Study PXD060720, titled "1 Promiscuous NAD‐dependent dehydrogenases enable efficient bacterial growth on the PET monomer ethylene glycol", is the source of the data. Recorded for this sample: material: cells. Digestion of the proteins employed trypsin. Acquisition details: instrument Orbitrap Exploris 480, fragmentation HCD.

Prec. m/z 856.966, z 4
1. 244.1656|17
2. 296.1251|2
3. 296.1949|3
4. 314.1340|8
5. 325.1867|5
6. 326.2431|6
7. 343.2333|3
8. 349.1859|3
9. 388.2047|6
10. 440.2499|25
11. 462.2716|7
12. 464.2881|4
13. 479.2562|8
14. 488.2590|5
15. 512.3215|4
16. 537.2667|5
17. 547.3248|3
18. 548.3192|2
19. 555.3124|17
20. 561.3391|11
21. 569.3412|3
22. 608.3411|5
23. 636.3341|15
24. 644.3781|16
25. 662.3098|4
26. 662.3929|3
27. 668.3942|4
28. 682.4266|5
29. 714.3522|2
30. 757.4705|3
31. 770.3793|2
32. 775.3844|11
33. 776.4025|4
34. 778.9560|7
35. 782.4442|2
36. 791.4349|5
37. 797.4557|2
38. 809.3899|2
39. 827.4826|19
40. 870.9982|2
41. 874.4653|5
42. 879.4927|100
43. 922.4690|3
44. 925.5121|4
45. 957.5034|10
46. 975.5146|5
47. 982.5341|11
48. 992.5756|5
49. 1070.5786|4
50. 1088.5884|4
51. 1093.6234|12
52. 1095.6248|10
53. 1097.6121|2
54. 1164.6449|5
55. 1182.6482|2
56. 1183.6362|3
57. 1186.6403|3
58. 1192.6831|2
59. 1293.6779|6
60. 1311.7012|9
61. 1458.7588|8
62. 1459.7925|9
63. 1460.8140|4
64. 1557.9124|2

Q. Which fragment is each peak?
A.
244.1656  y_2
296.1251  int. PES-H2O
314.1340  int. PES
325.1867  int. IPN
326.2431  b_3
343.2333  y_3
349.1859  int. PPPG
440.2499  y_8++
462.2716  int. PPPGL
464.2881  int. PPGLV
512.3215  b_4
537.2667  int. PNLPD
555.3124  y_5
561.3391  int. PPPGLV
569.3412  b_5
636.3341  int. PNLPDV
668.3942  y_6
682.4266  b_6
778.9560  y_15++
782.4442  y_7
797.4557  b_7
827.4826  y_16++
870.9982  y_17++
879.4927  y_8
925.5121  b_8
982.5341  b_9
992.5756  y_9
1093.6234  y_10
1095.6248  b_10
1164.6449  b_11-H2O
1182.6482  b_11
1192.6831  y_11
1293.6779  b_12-H2O
1311.7012  b_12
1458.7588  b_13

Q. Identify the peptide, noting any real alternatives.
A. LVLWGLDQGLSEFPESPPPGLVTIPNLPDVPK [near certain, 99%]

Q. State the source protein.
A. Helicase domain protein (Pden_1828, A1B331), residues 686 to 717.

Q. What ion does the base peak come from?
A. The ion observed at m/z 879.4927 is y_8. It represents the last 8 residues (PNLPDVPK), charge 1+.

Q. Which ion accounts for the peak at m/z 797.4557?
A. The signal at m/z 797.4557 is annotated b_7: the first 7 residues (LVLWGLD), charge 1+.

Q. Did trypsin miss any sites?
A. Zero missed sites.